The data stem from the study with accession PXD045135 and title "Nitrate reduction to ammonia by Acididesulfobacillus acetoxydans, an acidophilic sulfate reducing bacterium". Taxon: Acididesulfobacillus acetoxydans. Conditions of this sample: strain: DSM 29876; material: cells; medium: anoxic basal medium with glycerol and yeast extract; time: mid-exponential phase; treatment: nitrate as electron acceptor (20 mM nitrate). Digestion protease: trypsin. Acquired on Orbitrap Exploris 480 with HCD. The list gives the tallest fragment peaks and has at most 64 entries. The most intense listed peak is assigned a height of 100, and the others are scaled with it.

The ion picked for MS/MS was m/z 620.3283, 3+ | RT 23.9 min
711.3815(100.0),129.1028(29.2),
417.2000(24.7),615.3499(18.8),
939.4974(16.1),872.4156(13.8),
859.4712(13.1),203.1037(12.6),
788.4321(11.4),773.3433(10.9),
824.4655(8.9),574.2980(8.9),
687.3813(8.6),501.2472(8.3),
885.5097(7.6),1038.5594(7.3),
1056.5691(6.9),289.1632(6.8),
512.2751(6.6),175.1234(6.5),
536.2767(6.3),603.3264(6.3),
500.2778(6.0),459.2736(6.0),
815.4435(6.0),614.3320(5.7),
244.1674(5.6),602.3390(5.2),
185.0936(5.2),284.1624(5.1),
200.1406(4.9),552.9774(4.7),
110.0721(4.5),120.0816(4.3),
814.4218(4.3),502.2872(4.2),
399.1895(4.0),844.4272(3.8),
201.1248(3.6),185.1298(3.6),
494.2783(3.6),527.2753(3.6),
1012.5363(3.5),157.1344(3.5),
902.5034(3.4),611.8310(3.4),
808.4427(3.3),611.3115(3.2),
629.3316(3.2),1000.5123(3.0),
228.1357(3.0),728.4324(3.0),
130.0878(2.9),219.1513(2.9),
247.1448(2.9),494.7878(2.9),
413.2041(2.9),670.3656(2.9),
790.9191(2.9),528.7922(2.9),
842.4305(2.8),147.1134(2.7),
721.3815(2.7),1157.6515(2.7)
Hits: {"SDDREAVVKATLDAVNR": "99%"}
Mods: none
Calculated mass: 1857.9545 Da
Explained intensity: 24%
Order not fixed by the main ion series: S1-D2, D3-V7, A14-V15
Ions assigned: [(175.1234, "y1"), (289.1632, "y2"), (459.2736, "y4"), (494.2783, "y9²⁺"), (527.2753, "b10-H2O²⁺"), (536.2767, "b10²⁺"), (552.9774, "y15³⁺"), (574.2980, "y5"), (614.3320, "parent-H2O³⁺"), (670.3656, "y6-NH3"), (687.3813, "y6"), (773.3433, "b7"), (788.4321, "y7"), (842.4305, "y8-NH3"), (859.4712, "y8"), (872.4156, "b8"), (1000.5123, "b9")]